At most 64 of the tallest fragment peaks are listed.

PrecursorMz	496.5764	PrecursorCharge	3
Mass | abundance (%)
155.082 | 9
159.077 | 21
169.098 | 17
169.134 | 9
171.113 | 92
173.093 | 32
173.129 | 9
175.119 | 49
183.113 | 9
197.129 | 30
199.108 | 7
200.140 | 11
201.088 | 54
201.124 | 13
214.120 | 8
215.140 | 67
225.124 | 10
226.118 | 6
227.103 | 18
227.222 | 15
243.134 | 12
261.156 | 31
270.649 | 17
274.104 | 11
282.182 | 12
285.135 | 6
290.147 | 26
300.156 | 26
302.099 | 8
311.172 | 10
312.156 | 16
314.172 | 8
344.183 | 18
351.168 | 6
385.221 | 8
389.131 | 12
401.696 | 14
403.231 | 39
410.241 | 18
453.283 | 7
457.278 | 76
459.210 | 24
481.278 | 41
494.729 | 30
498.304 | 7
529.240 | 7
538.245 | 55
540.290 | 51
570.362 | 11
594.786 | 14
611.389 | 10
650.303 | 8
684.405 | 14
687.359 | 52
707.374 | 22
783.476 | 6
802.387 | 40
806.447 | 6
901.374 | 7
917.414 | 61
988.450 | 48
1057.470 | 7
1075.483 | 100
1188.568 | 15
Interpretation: VAELSADDFHLDR (firm)
Molecular formula: C64H98N18O23
Protein: Golgi apparatus protein 1 (glg1b, Q0P419)
Organism: Danio rerio
Order not fixed by the main ion series: V1-A2
Assigned peaks:
  175.119 y1
  290.147 y2
  403.231 y3
  540.290 y4
  270.649 y4++
  687.359 y5
  344.183 y5++
  802.387 y6
  401.696 y6++
  917.414 y7
  459.210 y7++
  988.450 y8
  494.729 y8++
  1075.483 y9
  538.245 y9++
  1188.568 y10
  594.786 y10++
  171.113 b2
  300.156 b3
  385.221 y3-H2O
  1057.470 y9-H2O
  529.240 y9-H2O++
  650.303 y11-H2O++
  159.077 int. SA
  173.093 int. AE-CO
  173.129 int. LS-CO
  183.113 int. LS-H2O
  201.088 int. AE
  201.124 int. LS
  215.140 int. EL-CO
  225.124 int. EL-H2O
  243.134 int. EL
  274.104 int. SAD
  285.135 int. FH
  302.099 int. ADD
  314.172 int. AEL
  389.131 int. SADD

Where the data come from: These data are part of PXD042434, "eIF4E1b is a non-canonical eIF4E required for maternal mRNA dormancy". The sample was sourced from Danio rerio. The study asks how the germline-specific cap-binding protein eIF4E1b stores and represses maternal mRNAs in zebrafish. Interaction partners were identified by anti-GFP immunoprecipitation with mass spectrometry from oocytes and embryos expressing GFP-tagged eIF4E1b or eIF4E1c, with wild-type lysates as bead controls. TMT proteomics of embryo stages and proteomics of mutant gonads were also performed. The digesting enzyme was trypsin. Fragment ions were generated by HCD.